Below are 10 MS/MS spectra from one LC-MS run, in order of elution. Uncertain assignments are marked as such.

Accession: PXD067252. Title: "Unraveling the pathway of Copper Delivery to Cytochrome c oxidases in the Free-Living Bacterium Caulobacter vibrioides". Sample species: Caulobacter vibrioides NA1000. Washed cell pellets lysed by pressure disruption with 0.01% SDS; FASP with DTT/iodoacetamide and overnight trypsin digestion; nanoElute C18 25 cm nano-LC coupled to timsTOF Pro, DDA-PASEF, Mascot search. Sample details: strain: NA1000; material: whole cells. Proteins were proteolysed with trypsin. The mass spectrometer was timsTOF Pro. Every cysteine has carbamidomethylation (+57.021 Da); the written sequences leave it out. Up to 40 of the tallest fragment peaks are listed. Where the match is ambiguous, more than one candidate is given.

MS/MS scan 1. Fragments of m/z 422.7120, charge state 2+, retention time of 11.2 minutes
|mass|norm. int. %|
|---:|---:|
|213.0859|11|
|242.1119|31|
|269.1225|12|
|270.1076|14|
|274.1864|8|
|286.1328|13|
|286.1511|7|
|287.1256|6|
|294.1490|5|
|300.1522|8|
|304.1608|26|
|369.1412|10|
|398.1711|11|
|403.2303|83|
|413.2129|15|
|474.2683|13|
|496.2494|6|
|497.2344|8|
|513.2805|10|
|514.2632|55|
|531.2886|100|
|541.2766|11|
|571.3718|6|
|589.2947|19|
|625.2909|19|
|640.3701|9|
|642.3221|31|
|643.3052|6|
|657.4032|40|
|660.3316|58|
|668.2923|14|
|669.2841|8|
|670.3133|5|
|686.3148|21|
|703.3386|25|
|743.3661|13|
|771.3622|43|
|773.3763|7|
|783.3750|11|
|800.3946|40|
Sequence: TT[Dehydrated]EQVER
Conf.: fairly high, 85%
Next best: T[Dehydrated]TEQVER, very low, 5%
Peak assignments, taking the likeliest candidate: 213.0859 int. T[Dehydrated]E | 286.1511 y(2)-H2O | 304.1608 y(2) | 403.2303 y(3) | 513.2805 y(4)-H2O | 514.2632 y(4)-NH3 | 531.2886 y(4) | 642.3221 y(5)-H2O | 643.3052 y(5)-NH3 | 660.3316 y(5) | 743.3661 y(6)

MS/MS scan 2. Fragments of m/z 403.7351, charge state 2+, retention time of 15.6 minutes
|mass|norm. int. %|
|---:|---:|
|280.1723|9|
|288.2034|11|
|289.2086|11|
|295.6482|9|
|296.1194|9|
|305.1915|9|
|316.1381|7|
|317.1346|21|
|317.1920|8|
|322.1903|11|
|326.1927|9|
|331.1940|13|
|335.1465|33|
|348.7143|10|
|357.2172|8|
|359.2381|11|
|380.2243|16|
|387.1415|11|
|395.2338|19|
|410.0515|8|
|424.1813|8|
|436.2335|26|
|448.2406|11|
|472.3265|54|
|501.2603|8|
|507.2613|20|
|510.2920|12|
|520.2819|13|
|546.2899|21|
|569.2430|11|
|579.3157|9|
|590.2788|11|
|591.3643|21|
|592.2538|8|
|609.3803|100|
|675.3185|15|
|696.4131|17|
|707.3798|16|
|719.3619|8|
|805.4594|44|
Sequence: not identified

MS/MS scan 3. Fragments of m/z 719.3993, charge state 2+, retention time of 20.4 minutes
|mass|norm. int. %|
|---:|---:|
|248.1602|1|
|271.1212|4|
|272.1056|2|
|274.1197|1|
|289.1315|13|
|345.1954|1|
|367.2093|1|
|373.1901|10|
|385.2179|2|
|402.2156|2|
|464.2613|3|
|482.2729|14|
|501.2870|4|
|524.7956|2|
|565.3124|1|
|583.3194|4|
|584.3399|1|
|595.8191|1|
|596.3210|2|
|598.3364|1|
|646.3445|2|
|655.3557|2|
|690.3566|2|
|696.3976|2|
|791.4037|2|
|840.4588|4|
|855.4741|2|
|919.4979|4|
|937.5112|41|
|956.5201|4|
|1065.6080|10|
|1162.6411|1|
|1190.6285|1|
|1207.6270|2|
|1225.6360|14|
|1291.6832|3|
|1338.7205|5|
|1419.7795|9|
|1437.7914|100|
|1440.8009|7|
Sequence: VLCKPGSITPHTK
Conf.: high, 99%
Peak assignments: 248.1602 y(2) | 274.1197 int. LC | 289.1315 int. CK | 345.1954 a(3) | 367.2093 y(3)-H2O | 373.1901 b(3) | 385.2179 y(3) | 402.2156 int. LCK | 464.2613 y(4)-H2O | 482.2729 y(4) | 501.2870 b(4) | 524.7956 y(10)-NH3(2+) | 565.3124 y(5)-H2O | 583.3194 y(5) | 595.8191 b(11)(2+) | 596.3210 b(11)(2+) M+1 | 598.3364 b(5) | 646.3445 b(12)(2+) | 655.3557 b(6) | 696.3976 y(6) | 840.4588 y(8) | 855.4741 b(8) | 919.4979 y(9)-H2O | 937.5112 y(9) | 956.5201 b(9) | 1065.6080 y(10) | 1162.6411 a(11) | 1190.6285 b(11) | 1207.6270 y(11)-H2O | 1225.6360 y(11) | 1291.6832 b(12) | 1338.7205 y(12) | 1437.7914 p

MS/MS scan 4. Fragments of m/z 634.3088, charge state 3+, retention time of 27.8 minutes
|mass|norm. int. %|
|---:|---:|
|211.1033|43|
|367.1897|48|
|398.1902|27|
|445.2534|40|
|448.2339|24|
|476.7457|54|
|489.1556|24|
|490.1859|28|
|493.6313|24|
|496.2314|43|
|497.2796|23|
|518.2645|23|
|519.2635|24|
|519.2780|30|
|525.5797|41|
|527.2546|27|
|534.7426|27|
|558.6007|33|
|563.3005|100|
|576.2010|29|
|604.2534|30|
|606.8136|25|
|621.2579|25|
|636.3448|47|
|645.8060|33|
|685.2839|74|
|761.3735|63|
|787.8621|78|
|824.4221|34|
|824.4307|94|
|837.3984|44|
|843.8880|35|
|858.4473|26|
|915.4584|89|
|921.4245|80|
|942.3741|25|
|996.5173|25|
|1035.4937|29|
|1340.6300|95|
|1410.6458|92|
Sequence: LNVYASAEYEKN[Deamidated]DEVR
Conf.: medium, 75%
Peak assignments: 518.2645 y(4) | 525.5797 y(13)(3+) | 527.2546 y(8)(2+) | 558.6007 y(14)(3+) | 787.8621 y(13)(2+) | 837.3984 y(14)(2+) | 1035.4937 y(8)-H2O | 1340.6300 y(11)

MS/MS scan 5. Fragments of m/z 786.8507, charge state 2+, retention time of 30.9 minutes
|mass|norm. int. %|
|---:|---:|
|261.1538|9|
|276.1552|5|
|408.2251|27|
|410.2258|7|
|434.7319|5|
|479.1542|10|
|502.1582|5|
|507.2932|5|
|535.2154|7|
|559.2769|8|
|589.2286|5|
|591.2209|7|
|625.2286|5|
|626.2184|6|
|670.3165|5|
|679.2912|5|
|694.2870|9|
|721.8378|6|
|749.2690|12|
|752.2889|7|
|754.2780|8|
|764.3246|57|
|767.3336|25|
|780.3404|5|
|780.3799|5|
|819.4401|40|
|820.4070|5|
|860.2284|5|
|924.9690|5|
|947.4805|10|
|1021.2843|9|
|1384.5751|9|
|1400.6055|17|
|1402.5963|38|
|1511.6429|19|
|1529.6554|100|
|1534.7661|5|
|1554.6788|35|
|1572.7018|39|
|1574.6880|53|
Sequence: FSQ[Deamidated]DM[Oxidation]QPTNVFGGK
Conf.: very low, 30%
Next best: FSQDM[Oxidation]Q[Deamidated]PTNVFGGK, very low, 30%
Peak assignments, taking the likeliest candidate: 261.1538 y(3) | 408.2251 y(4) | 410.2258 y(8)(2+) | 507.2932 y(5) | 626.2184 b(5) | 754.2780 b(6) | 819.4401 y(8) | 947.4805 y(9) | 1572.7018 p

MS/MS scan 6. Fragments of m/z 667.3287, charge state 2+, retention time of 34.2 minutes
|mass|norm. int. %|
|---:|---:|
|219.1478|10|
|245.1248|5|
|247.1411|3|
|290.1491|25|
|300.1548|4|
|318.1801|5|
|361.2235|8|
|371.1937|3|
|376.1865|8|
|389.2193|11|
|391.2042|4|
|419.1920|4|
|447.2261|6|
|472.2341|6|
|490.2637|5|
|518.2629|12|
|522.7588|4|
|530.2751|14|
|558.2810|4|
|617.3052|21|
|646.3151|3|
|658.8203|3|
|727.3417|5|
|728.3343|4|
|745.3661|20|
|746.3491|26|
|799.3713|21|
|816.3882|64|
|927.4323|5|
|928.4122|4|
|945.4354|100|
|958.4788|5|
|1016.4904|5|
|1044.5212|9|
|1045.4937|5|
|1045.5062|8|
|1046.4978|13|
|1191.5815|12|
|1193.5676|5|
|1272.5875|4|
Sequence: AAFVEAQSE[Dehydrated]LMR
Conf.: medium, 70%
Next best: AAFVEAQS[Dehydrated]ELMR, very low, 15%
Peak assignments, taking the likeliest candidate: 290.1491 b(3) | 300.1548 int. VEA | 318.1801 int. AFV | 361.2235 a(4) | 376.1865 int. FVE | 389.2193 b(4) | 447.2261 int. AFVE | 490.2637 a(5) | 518.2629 b(5) | 522.7588 y(9)(2+) | 530.2751 y(4) | 617.3052 y(5) | 658.8203 p-NH3(2+) | 727.3417 y(6)-H2O | 728.3343 y(6)-NH3 | 745.3661 y(6) | 799.3713 y(7)-NH3 | 816.3882 y(7) | 927.4323 y(8)-H2O | 928.4122 y(8)-NH3 | 945.4354 y(8) | 1044.5212 y(9) | 1191.5815 y(10)

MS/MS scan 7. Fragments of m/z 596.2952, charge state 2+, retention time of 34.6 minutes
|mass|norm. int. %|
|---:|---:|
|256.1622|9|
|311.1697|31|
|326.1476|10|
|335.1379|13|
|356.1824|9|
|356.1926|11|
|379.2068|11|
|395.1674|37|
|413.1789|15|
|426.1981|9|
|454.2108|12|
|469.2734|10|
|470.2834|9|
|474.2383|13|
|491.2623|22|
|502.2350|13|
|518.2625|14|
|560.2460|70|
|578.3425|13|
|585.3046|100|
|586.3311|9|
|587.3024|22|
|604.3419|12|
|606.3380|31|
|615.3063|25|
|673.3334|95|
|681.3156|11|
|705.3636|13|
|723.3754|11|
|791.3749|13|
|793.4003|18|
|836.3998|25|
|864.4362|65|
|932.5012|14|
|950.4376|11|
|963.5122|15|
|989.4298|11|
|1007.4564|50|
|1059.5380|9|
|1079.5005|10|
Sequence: LAGNYLFEQH
Conf.: high, 99%
Peak assignments: 335.1379 int. GNY | 356.1926 b(4) | 395.1674 y(3)-H2O | 413.1789 y(3) | 502.2350 b(5)-NH3 | 518.2625 int. LFEQ | 560.2460 y(4) | 673.3334 y(5) | 836.3998 y(6) | 950.4376 y(7) | 1007.4564 y(8)

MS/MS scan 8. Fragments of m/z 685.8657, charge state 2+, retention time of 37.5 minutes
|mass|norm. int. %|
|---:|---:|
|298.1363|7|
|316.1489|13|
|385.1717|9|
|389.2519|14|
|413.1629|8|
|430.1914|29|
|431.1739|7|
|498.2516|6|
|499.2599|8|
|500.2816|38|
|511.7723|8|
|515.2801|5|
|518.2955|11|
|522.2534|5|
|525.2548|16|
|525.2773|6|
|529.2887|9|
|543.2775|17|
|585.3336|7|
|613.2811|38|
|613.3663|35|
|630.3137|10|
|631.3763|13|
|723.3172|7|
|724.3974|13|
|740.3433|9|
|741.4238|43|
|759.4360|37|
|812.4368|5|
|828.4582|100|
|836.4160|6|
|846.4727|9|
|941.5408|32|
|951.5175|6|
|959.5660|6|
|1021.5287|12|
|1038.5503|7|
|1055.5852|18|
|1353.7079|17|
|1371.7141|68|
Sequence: SDLNLSQIE[Dehydrated]TIR
Conf.: low, 55%
Next best: SDLNLS[Dehydrated]QIETIR, very low, 15%
Peak assignments, taking the likeliest candidate: 298.1363 b(3)-H2O | 316.1489 b(3) | 389.2519 y(3) | 413.1629 b(4)-NH3 | 430.1914 b(4) | 500.2816 y(4) | 515.2801 a(5) | 543.2775 b(5) | 613.2811 b(6)-NH3 | 613.3663 y(5) | 630.3137 b(6) | 724.3974 y(6)-NH3 | 741.4238 y(6) | 828.4582 y(7) | 941.5408 y(8) | 1038.5503 y(9)-NH3 | 1055.5852 y(9)

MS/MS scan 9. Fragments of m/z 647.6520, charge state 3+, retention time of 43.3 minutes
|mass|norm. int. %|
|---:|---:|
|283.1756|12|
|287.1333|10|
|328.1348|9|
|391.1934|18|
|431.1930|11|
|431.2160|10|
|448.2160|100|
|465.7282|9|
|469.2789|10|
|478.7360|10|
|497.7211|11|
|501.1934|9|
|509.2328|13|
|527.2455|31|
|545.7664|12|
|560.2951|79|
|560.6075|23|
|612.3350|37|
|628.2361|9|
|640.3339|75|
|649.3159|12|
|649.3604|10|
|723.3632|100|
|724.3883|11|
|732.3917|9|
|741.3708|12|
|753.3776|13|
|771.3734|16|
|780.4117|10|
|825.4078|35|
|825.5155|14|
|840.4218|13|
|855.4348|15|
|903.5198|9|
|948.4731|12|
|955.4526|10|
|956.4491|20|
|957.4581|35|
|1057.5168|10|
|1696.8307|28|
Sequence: LMPN[Deamidated]GGSLITMTYLGSER
Conf.: low, 40%
Next best: IMPN[Deamidated]GGSLITMTYLGSER, low, 40%
Peak assignments, taking the likeliest candidate: 287.1333 y(2)-NH3 | 391.1934 y(3) | 431.1930 y(4)-NH3 | 448.2160 y(4) | 478.7360 y(8)(2+) | 527.2455 int. PN[Deamidated]GGSL | 771.3734 b(8) | 825.4078 y(7) | 956.4491 y(8) | 1057.5168 y(9) | 1696.8307 y(16)

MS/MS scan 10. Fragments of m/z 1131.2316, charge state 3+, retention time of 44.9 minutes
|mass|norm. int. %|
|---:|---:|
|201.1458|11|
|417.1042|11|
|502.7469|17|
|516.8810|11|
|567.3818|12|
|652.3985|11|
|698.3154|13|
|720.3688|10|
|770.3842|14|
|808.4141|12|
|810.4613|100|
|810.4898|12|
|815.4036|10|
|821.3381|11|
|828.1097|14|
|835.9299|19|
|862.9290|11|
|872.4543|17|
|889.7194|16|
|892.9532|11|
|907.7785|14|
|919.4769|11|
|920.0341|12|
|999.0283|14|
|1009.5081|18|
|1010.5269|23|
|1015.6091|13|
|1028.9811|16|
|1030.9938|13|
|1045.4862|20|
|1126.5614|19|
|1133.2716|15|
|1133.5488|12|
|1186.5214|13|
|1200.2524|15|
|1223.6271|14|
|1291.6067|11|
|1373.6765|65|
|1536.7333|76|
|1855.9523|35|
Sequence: no peptide assigned